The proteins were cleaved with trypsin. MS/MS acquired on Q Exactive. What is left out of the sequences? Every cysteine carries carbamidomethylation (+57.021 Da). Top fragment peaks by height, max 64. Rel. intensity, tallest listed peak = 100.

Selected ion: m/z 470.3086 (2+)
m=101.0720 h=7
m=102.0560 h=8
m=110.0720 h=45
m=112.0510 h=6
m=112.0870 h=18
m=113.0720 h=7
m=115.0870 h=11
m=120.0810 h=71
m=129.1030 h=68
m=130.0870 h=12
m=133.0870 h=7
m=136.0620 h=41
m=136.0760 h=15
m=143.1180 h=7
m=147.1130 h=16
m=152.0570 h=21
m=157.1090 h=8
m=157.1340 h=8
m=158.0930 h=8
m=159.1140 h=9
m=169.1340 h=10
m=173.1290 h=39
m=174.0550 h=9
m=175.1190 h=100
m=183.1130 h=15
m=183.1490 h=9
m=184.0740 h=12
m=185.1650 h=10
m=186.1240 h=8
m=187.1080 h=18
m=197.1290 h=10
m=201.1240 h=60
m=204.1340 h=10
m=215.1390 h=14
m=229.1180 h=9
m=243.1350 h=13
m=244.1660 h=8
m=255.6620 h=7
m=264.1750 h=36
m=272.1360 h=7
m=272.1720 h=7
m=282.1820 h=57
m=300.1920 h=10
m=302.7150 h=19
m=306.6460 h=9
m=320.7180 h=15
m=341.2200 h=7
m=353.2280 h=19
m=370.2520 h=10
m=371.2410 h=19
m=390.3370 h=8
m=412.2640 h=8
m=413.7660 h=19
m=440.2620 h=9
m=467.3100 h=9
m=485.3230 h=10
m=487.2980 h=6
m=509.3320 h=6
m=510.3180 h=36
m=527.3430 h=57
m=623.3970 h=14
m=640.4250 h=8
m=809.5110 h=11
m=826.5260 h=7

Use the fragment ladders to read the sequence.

A neutral mass of 938.603 Da follows from the precursor at m/z 470.3086 with charge 2+.

In the y series, reading runs from the C-terminus and begins at water plus a proton (19.018):
y1 175.1190: +156.1012 = R
y 527.3430: +352.2240 = an unread stretch
y 640.4250: +113.0820 = L/I
y 826.5260: +186.1010 = a mass that would fit S + V
Step from the final y ion to the whole peptide (MH+): 113.08 = L/I

b ions read from the N-terminal end; the starting point is a proton (1.007):
b2 201.1240: +200.1167 = a mass that would fit L/I + S, or T + V
b3 300.1920: +99.0680 = V

b 201.1240 plus y 826.5260 differs from the neutral mass plus two protons by 87.03 = S

Putting the steps together: LSVL<352.2240>R. This is not a full sequence. Mass does not tell L from I, so L stands for either.

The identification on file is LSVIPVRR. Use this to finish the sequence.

PVR accounts for the 352.2240 gap (calc. 352.222).
The whole peptide comes to 938.603 Da, against 938.603 measured.

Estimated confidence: high, 99%
Fragment ions: 112.0870: immonium R-NH3, 157.1090: y1-H2O, 158.0930: y1-NH3, 159.1140: internal-SV-CO, 169.1340: internal-PV-CO, 173.1290: a2, 175.1190: y1, 183.1130: b2-H2O, 187.1080: internal-SV, 197.1290: internal-PV, 201.1240: b2, 255.6620: y4-NH3²⁺, 264.1750: y4²⁺, 282.1820: b3-H2O, 300.1920: b3, 320.7180: y5²⁺, 353.2280: internal-PVR, 370.2520: y6²⁺, 413.7660: y7²⁺, 509.3320: y4-H2O, 510.3180: y4-NH3, 527.3430: y4, 623.3970: y5-NH3, 640.4250: y5, 826.5260: y7